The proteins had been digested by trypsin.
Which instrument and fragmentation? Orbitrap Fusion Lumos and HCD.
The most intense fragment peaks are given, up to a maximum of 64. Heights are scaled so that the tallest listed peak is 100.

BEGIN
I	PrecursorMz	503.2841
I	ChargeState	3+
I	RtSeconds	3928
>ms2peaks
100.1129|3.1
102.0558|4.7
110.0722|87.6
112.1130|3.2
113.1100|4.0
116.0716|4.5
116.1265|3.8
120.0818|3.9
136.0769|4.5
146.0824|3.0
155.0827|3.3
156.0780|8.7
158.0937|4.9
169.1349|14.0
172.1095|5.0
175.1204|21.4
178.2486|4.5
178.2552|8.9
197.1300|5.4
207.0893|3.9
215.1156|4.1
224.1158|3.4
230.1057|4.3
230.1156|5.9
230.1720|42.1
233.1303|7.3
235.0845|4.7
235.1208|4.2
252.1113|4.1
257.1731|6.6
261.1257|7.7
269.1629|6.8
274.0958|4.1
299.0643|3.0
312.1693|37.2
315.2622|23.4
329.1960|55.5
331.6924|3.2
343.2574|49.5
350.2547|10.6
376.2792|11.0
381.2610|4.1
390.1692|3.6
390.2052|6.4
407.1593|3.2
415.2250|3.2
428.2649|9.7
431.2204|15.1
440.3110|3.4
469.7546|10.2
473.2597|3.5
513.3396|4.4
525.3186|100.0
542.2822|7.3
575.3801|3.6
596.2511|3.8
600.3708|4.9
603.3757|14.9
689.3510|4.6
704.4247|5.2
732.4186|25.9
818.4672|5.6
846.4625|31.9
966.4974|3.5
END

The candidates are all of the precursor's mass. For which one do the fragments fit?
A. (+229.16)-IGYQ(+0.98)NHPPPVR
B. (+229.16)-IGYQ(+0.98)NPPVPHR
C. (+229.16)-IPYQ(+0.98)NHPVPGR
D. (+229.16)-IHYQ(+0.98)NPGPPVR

Answer: C
Count the b and y ions that match: 2 for A, 2 for B, 10 for C and 3 for D.

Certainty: 98%
Interpreted peaks:
mz,ion
110.0722,immonium H
136.0769,immonium Y
155.0827,PG internal
158.0937,y(1)-NH3
169.1349,PV-CO internal
175.1204,y(1)
197.1300,PV internal
215.1156,y(2)-NH3
224.1158,NH-CO internal
230.1720,whole tag
233.1303,PY-CO internal
235.1208,HP internal
252.1113,NH internal
261.1257,PY internal
312.1693,y(3)-NH3
315.2622,a(1)
329.1960,y(3)
331.6924,y(6)^2
343.2574,b(1)
390.1692,PYQ(+0.98) internal
407.1593,YQ(+0.98)N internal
428.2649,y(4)
440.3110,b(2)
525.3186,y(5)
575.3801,a(3)
603.3757,b(3)
704.4247,a(4)
732.4186,b(4)
818.4672,a(5)
846.4625,b(5)
966.4974,b(6)-NH3